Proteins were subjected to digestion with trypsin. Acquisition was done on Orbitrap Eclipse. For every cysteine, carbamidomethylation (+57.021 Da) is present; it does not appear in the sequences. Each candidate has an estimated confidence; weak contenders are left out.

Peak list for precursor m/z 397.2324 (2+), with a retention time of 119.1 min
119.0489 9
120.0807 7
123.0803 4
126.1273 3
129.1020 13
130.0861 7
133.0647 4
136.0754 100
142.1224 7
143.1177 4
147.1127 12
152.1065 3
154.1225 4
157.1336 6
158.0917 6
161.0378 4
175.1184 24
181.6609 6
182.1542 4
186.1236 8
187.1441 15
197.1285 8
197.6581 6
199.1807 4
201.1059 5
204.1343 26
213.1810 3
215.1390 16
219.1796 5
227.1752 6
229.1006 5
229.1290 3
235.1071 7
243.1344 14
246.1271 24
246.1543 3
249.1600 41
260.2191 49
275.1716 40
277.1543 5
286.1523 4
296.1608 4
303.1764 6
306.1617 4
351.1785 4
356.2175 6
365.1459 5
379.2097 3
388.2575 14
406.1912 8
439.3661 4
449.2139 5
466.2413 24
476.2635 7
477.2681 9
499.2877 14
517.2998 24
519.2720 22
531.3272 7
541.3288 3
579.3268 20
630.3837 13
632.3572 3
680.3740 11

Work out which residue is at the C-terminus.
The residue is arginine (R).

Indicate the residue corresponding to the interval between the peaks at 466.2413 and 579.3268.
Delta = 113.0855; match: leucine or isoleucine (L/I) (residue mass 113.0841).

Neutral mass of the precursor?
First m/z − 1.00728, then × 2: 792.450 Da.

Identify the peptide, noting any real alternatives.
LTIYAGR
Estimated confidence: 98%

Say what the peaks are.
175.1184 [y1], 303.1764 [y3], 466.2413 [y4], 579.3268 [y5], 680.3740 [y6], 215.1390 [b2], 158.0917 [y1-NH3], 286.1523 [y3-NH3], 449.2139 [y4-NH3], 197.1285 [b2-H2O], 187.1441 [a2], 136.0754 [Y immonium]
Apparently also in the isolation window: YLEIAGK [z=2] - 147.1127 [y1], 204.1343 [y2], 275.1716 [y3], 277.1543 [b2], 388.2575 [y4], 517.2998 [y5], 630.3837 [y6]